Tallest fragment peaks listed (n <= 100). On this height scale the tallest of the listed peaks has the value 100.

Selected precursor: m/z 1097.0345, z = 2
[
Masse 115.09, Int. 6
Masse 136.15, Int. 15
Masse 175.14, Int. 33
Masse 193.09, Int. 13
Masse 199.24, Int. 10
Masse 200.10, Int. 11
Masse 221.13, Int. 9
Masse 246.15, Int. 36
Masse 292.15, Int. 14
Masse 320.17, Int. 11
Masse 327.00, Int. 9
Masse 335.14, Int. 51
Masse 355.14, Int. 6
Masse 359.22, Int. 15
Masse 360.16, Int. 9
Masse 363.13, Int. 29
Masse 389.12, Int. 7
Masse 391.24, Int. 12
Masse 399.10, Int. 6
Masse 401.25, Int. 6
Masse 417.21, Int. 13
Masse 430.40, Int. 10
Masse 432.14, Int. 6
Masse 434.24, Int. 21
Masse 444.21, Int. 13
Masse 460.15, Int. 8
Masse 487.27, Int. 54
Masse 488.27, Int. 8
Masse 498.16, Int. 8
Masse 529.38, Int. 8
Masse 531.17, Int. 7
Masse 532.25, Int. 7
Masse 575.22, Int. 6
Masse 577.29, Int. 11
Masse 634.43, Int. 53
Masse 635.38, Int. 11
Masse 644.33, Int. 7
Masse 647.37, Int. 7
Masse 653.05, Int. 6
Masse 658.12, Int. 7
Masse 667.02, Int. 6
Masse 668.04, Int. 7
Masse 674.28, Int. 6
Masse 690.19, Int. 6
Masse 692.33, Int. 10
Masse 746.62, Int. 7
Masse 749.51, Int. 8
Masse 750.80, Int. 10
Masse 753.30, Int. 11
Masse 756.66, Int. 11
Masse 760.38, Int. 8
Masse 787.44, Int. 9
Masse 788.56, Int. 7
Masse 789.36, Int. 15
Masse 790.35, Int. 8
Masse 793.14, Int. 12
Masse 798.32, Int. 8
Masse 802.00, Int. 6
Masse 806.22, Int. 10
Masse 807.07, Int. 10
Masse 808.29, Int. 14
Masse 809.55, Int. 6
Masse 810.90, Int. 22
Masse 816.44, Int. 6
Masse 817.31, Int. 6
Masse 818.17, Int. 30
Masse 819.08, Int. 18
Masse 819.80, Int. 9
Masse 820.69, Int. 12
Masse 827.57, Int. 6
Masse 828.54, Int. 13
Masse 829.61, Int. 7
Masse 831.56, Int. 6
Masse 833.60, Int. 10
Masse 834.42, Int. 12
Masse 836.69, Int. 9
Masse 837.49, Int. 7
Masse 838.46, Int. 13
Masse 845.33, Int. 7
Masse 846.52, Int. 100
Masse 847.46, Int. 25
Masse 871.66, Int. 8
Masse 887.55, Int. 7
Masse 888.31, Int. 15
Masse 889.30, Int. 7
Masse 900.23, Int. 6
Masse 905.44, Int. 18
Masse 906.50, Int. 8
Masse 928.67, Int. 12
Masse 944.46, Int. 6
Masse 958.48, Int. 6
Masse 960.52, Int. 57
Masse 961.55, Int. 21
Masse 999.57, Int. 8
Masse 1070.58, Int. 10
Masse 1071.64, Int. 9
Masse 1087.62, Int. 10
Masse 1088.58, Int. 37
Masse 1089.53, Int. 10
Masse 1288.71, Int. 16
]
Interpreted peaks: y8 = 846.52 | y9 = 960.52 | y5 = 487.27 | y6 = 634.43 | a4 = 335.14 | y10 = 1088.58 | y2 = 246.15 | y1 = 175.14 | b4 = 363.13 | y8 isotope = 847.46 | a5 = 434.24 | y9 isotope = 961.55 | b9 = 905.44 | y12 = 1288.71 | imm Y = 136.15 | y3 = 359.22 | b8-NH3 = 789.36 | b9-NH3 = 888.31 | y8-H2O = 828.54 | b5-H2O = 444.21 | b6 = 577.29 | b3 = 200.10 | y6 isotope = 635.38 | b8 = 806.22 | y4 = 430.40 | y10-H2O = 1070.58 | b11-H2O = 1087.62 | y10 isotope = 1089.53 | b7 = 692.33 | y5 isotope = 488.27 | b8-NH3 isotope = 790.35 | b9 isotope = 906.50 | y7 = 749.51 | b9-H2O = 887.55 | b9-NH3 isotope = 889.30 | y8-H2O isotope = 829.61 | b7-H2O = 674.28 | a2 = 115.09
Shortlist:
#1 AAGYVDDNVSLQNPDFGAIAR (almost certain, 99%)
Elemental formula: C95H145N27O33; Calculated mass: 2192.0498 Da; Matched intensity: 58%; Neutral mass: 2192.054 Da

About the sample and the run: Organisms in this study: Rhizobium sp. Leaf68 and Sphingomonas sp. Leaf257. The proteins were cleaved with trypsin. The fragmentation method was HCD, and the measurements were made on Orbitrap Fusion. Fragment masses are of low resolution, good to about 0.5 m/z.